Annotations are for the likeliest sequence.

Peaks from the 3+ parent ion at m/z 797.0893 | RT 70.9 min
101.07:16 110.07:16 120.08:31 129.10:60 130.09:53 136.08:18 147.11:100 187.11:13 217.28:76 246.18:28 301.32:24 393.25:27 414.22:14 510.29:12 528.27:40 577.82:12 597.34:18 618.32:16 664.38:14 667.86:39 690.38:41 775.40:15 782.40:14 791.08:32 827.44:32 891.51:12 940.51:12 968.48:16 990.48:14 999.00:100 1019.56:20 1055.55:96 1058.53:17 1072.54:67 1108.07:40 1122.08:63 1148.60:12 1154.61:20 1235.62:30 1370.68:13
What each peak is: y1 +K at 147.11, y2 +V at 246.18, y3 +F at 393.25, y5 +RD at 664.38, y7 +VQ at 891.51, y8 +Q at 1019.56, y8^2 at 510.29, y9 +E at 1148.60, y10 +S at 1235.62, y10^2 at 618.32, y11^2 +V at 667.86, b5 at 597.34, b7 +TE at 827.44, b7^2 at 414.22, b8 +L at 940.51, b9 +D at 1055.55, b9^2 at 528.27, b10 +V at 1154.61, b10^2 at 577.82, b12 +SE at 1370.68, b17^2 at 999.00, b18^2 +F at 1072.54, b19^2 +V at 1122.08, y1-18 at 129.10, y1-17 at 130.09, y6-17 at 775.40, b17-17^2 at 990.48, precursor-18^3 at 791.08, int. VS at 187.11, Imm-Q at 101.07, Imm-F at 120.08
Proposed peptide: AQRLQTELDVSEQVQRDFVK (confidence 99%)
Mods: none; Chemical formula: C102H169N31O35; Theoretical neutral mass: 2388.2397 Da; Matched intensity: 80%; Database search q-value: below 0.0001; Protein match: Rab GTPase-binding effector protein 1 (Rabep1, O35551); Protein positions: 804-823; Order taken from the database: A1-Q5, T6-E7, V14-Q15, R16-D17

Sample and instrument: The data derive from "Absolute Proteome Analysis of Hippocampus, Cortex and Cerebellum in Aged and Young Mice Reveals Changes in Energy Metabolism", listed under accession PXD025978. Taxonomy: Mus musculus. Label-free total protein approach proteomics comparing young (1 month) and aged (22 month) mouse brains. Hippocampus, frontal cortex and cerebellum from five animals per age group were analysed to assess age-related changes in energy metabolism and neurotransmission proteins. Conditions of this sample: strain: C57BL/10J; extract: SDS lysate, MED FASP LysC and trypsin digest. The digestion used trypsin. The spectra come from Q Exactive HF, and fragmentation was by HCD.